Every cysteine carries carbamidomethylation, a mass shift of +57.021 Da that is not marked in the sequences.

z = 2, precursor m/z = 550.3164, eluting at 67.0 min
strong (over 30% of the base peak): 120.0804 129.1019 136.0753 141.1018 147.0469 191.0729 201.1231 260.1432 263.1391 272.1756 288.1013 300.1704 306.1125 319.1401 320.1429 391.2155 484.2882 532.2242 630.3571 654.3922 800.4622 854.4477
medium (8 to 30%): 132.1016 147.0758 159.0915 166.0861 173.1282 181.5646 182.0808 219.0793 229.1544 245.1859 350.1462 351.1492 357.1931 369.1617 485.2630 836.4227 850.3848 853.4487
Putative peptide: IWGIGKQGLQ
Estimated probability: 60%
Competing matches: something unlisted, 40%
Peak labels: 800.4622 [y8]; 630.3571 [y6]; 272.1756 [a2]; 300.1704 [b2]; 159.0915 [Imm-W]; 357.1931 [b3]; 147.0758 [y1]; 485.2630 [y9-NH3++]

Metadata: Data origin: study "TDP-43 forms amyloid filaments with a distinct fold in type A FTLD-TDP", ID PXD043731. The biological material was derived from Homo sapiens. Digestion protease: chymotrypsin. Run on Orbitrap Eclipse, fragmented with HCD.